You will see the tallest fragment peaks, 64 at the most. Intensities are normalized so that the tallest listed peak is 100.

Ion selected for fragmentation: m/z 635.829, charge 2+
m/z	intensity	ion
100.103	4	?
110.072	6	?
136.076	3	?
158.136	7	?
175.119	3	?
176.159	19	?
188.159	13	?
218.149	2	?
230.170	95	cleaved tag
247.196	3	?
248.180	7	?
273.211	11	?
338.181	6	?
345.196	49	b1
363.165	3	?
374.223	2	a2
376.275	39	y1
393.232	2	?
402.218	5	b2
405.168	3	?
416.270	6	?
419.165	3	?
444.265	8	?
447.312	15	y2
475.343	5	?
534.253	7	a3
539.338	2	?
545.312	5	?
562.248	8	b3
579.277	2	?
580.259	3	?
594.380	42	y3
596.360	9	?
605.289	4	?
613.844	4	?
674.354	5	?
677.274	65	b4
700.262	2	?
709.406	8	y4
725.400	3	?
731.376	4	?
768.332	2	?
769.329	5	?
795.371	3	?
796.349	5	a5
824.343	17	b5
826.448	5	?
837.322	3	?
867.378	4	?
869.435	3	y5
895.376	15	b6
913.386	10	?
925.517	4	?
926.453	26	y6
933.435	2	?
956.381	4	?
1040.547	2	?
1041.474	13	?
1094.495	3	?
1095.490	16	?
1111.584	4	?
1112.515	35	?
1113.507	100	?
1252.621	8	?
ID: [+229.1629]-DGC[+57.0215]DFAK[+229.1629]
Posterior probability: 99%
Elemental formula: C49[13C]8H89N11[15N]2O17S
Theoretical neutral mass: 1269.6429 Da
Share of listed intensity explained: 51%
Backbone bonds with an ion: 6 of 6
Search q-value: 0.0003
Source protein: Fructose-bisphosphate aldolase (NEMVEDRAFT_v1g244812, A7SF13)
Residues: 139-145
Organism: Nematostella vectensis
Residues the ladder does not order: none

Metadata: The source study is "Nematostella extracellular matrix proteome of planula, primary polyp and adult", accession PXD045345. Sampled organism(s): Nematostella vectensis. Enzymatic digestion was performed using trypsin. Run on Q Exactive.